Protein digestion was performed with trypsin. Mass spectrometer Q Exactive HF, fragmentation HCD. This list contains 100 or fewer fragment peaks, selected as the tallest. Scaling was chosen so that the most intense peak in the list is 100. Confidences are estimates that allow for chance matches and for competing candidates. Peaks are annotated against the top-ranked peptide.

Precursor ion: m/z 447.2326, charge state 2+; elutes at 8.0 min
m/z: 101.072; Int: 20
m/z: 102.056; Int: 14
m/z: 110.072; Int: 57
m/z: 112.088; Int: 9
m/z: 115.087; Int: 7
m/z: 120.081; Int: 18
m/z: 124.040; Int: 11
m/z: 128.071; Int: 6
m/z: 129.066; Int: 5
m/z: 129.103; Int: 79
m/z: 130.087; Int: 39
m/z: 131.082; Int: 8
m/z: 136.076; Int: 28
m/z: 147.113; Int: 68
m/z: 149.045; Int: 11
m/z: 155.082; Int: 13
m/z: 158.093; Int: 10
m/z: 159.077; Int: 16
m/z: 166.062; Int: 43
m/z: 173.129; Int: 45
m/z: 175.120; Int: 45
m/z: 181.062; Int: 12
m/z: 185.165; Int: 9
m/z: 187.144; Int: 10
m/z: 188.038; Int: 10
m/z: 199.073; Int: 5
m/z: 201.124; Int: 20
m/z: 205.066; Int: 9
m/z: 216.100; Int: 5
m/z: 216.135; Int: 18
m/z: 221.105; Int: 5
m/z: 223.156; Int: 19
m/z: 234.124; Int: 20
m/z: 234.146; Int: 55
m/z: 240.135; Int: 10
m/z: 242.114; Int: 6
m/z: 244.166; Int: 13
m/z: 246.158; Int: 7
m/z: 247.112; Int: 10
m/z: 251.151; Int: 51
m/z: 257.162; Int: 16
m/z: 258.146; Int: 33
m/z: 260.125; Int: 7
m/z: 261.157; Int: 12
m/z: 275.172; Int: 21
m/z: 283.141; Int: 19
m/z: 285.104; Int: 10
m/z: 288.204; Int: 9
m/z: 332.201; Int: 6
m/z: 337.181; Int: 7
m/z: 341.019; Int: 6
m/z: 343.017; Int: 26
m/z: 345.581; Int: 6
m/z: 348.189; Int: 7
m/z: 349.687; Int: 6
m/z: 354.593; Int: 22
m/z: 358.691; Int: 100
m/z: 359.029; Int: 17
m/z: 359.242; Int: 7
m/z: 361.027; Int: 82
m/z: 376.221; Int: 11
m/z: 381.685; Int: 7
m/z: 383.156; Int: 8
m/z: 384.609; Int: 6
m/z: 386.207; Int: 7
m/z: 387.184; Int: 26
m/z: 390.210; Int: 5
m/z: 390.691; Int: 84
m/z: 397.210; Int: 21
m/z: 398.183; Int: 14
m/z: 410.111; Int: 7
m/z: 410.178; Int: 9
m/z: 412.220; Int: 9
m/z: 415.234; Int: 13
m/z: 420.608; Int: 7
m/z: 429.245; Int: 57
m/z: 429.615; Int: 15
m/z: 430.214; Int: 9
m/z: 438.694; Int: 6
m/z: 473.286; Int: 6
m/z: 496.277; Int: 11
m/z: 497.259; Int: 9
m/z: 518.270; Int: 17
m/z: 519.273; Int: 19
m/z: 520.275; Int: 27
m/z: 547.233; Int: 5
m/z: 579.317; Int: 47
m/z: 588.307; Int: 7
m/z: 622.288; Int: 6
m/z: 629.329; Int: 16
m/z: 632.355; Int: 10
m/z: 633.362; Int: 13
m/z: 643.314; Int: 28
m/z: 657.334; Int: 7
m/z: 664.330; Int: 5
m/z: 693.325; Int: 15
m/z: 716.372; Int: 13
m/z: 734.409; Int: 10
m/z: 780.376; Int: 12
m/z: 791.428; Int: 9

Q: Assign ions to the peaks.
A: 147.113 (y1), 234.146 (y2), 397.210 (y3), 496.277 (y4), 643.314 (y5), 780.376 (y6), 390.691 (y6^2), 251.151 (b2), 398.183 (b3), 497.259 (b4), 129.103 (y1-H2O), 130.087 (y1-NH3), 216.135 (y2-H2O), 579.317 (y5-CH4SO), 716.372 (y6-CH4SO), 358.691 (y6-CH4SO^2), 381.685 (y6-H2O^2), 223.156 (a2), 415.234 (parent-CH4SO^2), 410.178 (int. M[+15.9949]VY), 547.233 (int. HM[+15.9949]VY), 110.072 (H immonium), 136.076 (Y immonium)

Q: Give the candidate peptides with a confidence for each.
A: IHM[+15.9949]VYSK (99%)